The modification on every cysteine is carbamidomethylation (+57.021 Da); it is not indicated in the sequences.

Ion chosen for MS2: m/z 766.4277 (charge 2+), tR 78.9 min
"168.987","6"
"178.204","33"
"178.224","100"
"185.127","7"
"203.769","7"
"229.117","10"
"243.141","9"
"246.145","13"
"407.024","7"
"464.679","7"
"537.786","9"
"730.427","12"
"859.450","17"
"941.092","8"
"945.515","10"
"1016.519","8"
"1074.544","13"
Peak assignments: 246.145 (y2 +NL), 730.427 (b5), 945.515 (b7 +SQ), 1074.544 (b8 +E), 537.786 (b8++), 229.117 (y2-NH3)
Rank 1: LK(gg)QFVSQELVNL
Confidence in the match: 0.90
Modified residues: a diglycine remnant of ubiquitin on K2
Elemental formula: C69H114N18O21
Theoretical neutral mass: 1530.8406 Da
Mass error: +0.2 ppm
Share of listed intensity explained: 24%
Backbone bonds with an ion: 4 of 11
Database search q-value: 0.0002
Protein: Alpha/beta hydrolase domain-containing protein 17B (ABHD17B, Q5VST6)
Location: 277-288
Taxon: Homo sapiens
Measured neutral mass: 1530.841 Da
Residues the ladder does not order: L1-V5, S6-Q7, L9-V10, N11-L12

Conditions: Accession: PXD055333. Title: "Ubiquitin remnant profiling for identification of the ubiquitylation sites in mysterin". Organism of origin: Homo sapiens. Recorded for this sample: strain: HEK293T; material: cells; genotype: mysterin RING finger and ATPase mutant (H4014N/K2426A/K2775A) overexpression; extract: K-ε-GG ubiquitin remnant peptide enrichment. For digestion, trypsin was used. The peptide ions were fragmented by HCD; the mass spectrometer was Orbitrap Fusion Lumos.